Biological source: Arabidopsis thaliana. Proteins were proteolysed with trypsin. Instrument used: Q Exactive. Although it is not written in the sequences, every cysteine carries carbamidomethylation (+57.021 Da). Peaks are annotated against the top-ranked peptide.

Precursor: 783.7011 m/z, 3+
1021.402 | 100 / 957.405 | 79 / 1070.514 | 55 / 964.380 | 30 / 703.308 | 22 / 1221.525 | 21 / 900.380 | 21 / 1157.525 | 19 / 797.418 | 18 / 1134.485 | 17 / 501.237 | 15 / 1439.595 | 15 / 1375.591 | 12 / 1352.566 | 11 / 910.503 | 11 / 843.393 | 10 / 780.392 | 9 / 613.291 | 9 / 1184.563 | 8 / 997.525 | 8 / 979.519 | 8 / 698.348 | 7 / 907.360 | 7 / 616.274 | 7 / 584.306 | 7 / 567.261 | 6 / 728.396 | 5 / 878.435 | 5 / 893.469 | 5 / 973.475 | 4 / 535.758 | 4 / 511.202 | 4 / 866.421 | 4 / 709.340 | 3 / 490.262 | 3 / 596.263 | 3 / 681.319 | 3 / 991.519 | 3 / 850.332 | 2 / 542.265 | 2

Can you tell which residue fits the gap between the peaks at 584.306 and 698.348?
Observed difference: 114.042. Matching residue: asparagine (N). Residue mass: 114.043.

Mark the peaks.
  501.237 y3 +YYR
  616.274 y4 +D
  703.308 y5 +S
  850.332 y6 +M(+15.99)
  907.360 y7 +G
  964.380 y8 +G
  1021.402 y9 +G
  511.202 y9(2+)
  1134.485 y10 +L
  1221.525 y11 +S
  1352.566 y12 +M
  1439.595 y13 +S
  584.306 b6
  698.348 b7 +N
  797.418 b8 +V
  910.503 b9 +L
  997.525 b10 +S
  900.380 y8-CH4SO
  957.405 y9-CH4SO
  1157.525 y11-CH4SO
  1375.591 y13-CH4SO
  681.319 b7-NH3
  780.392 b8-NH3
  893.469 b9-NH3
  979.519 b10-H2O

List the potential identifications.
AIADNVNVLSMSLGGGM(+15.99)SDYYR
Chance of being right: 0.99

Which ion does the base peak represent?
m/z 1021.402 corresponds to y9, i.e. the last 9 residues (GGGMSDYYR), charge 1+.

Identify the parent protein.
Subtilisin-like protease SBT1.7 (SBT1.7, O65351), residues 270 to 291; the same sequence is also encoded elsewhere (other genes: 3).

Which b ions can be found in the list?
b6, b7, b8, b9 and b10.

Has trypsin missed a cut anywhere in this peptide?
There are none.